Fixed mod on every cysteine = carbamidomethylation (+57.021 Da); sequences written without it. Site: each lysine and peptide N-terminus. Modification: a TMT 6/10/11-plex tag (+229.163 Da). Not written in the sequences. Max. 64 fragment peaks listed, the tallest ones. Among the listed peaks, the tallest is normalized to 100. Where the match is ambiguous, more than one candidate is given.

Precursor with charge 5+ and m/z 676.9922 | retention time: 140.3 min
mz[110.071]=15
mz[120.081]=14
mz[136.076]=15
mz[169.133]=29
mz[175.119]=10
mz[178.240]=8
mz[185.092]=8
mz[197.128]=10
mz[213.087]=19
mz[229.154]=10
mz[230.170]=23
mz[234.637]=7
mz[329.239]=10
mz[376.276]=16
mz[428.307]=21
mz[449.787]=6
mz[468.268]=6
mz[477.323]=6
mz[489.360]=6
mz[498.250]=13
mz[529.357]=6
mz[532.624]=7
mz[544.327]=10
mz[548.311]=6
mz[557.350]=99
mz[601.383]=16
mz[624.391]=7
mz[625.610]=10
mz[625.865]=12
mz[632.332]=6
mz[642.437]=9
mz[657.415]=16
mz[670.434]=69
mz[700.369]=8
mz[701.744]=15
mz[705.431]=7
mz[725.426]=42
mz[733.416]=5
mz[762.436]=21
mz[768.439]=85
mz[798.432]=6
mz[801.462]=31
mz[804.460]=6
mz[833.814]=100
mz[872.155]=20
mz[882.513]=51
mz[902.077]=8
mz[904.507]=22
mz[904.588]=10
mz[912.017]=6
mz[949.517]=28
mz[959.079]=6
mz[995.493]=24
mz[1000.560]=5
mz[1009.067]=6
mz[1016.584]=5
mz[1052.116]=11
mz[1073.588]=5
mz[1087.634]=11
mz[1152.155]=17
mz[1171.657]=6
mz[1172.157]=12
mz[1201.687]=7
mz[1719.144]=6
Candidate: VVEIPDPVEAGEDAKVRVDLLPLHVGR (99%)
Theoretical neutral mass: 3379.9233 Da
Precursor mass error: +0.4 ppm
Intensity explained: 70%
Cleavages seen: 14 of 26
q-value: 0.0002
Protein's organism: Felis catus
Observed mass: 3379.925 Da
Annotation:
  110.071 imm(H)
  169.133 internal PV-CO
  175.119 y1
  185.092 internal PD-CO
  197.128 internal PV
  213.087 internal PD
  230.170 intact tag
  234.637 y4++
  329.239 b1
  428.307 b2
  468.268 y4
  529.357 a3
  544.327 internal DAK
  557.350 b3
  601.383 y14+++
  642.437 a4
  670.434 b4
  701.744 y17+++
  725.426 y18+++
  768.439 y19+++
  801.462 y20+++
  833.814 y21+++
  872.155 y22+++
  882.513 b6
  904.507 y23+++
  959.079 y15++
  1052.116 y17++
  1087.634 y18++
  1152.155 y19++
  1201.687 y20++

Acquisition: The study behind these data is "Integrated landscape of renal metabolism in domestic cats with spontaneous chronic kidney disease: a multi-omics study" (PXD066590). The material is from Felis catus. Sample conditions: material: kidney medulla. The proteins had been digested by trypsin. MS/MS acquired on Orbitrap Fusion Lumos.